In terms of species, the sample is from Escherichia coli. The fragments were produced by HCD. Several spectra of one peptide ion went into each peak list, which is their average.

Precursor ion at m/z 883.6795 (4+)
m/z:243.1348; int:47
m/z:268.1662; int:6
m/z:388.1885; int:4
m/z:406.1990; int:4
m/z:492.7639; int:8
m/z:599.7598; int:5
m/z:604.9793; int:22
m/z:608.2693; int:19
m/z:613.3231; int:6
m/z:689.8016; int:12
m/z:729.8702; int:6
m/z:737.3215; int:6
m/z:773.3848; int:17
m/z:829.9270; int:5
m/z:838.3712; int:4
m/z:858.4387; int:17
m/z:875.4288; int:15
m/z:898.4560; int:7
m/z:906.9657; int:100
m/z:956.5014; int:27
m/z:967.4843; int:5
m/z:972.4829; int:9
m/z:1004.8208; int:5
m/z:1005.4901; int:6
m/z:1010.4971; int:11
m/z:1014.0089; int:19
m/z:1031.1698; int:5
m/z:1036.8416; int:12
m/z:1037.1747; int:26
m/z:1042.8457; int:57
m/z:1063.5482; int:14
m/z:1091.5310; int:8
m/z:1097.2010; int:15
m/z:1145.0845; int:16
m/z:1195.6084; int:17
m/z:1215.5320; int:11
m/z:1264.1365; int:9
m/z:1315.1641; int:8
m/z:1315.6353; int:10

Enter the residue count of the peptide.
The peptide has 32 residues.

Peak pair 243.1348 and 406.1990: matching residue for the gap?
The gap is 163.0642, which matches tyrosine (Y), residue mass 163.0633.

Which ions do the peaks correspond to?
243.1348 (b2), 268.1662 (int(PGL)), 388.1885 (b3-H2O), 406.1990 (b3), 492.7639 (y9++), 604.9793 (y17+++), 613.3231 (y5), 729.8702 (y13++), 773.3848 (y14++), 829.9270 (y15++), 858.4387 (y16++), 898.4560 (y17-NH3++), 906.9657 (y17++), 956.5014 (y18++), 967.4843 (y9-NH3), 972.4829 (y27+++), 1010.4971 (y28+++), 1014.0089 (y19++), 1042.8457 (y29+++), 1063.5482 (y20++), 1097.2010 (y30+++), 1145.0845 (y21++), 1195.6084 (y22++), 1264.1365 (y23++)

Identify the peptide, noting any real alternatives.
EIYPNGTETHTYVDVPGLSTMLEGASRPGHFR
Posterior probability: 99%

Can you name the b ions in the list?
b2 and b3.